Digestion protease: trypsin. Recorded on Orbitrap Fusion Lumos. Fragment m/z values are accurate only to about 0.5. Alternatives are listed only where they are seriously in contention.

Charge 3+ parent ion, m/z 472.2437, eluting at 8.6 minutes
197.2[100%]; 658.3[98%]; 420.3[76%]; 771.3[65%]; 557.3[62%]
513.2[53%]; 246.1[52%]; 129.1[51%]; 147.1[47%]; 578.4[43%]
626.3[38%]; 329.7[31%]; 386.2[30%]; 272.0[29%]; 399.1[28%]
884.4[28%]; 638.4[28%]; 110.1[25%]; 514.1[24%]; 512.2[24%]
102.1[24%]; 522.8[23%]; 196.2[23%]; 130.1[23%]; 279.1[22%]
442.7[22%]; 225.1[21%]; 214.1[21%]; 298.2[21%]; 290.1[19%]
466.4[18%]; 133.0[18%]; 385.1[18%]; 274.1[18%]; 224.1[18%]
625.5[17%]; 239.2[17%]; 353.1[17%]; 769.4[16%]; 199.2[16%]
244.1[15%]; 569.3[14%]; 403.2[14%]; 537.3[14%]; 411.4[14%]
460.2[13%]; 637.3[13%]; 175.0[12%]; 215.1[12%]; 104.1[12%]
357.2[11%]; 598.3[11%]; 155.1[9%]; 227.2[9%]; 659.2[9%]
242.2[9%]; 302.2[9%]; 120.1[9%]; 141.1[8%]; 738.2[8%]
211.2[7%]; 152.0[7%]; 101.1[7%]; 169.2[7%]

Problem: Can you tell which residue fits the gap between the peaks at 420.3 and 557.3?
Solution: Difference 137.0, in line with histidine (H) (residue mass 137.1).

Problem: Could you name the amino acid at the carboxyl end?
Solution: Lysine (K)

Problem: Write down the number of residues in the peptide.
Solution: A total of 11 residues.

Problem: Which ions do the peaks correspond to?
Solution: 147.1 -> y1 | 420.3 -> y3 | 557.3 -> y4 | 279.1 -> y4 2+ | 658.3 -> y5 | 329.7 -> y5 2+ | 771.3 -> y6 | 386.2 -> y6 2+ | 884.4 -> y7 | 442.7 -> y7 2+ | 522.8 -> y8 2+ | 242.2 -> b2 | 578.4 -> b9 2+ | 129.1 -> y1-H2O | 403.2 -> y3-NH3 | 224.1 -> b2-H2O | 225.1 -> b2-NH3 | 513.2 -> b4-H2O | 569.3 -> b9-H2O 2+ | 101.1 -> a1 | 214.1 -> a2 | 466.4 -> precursor-H2O 3+ | 110.1 -> immonium H | 659.2 -> y5 M+1

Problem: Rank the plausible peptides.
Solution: QLEC[Carbamidomethyl]LLTHC[Carbamidomethyl]IK
Probability: 99%

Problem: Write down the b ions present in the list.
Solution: b2 and b9.

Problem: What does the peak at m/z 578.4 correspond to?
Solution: The annotation at m/z 578.4 is b9 2+, which stands for the first 9 residues (QLECLLTHC), charge 2+.

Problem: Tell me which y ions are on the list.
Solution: y1, y3, y4, y5, y6, y7 and y8.

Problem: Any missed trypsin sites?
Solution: Count: 0.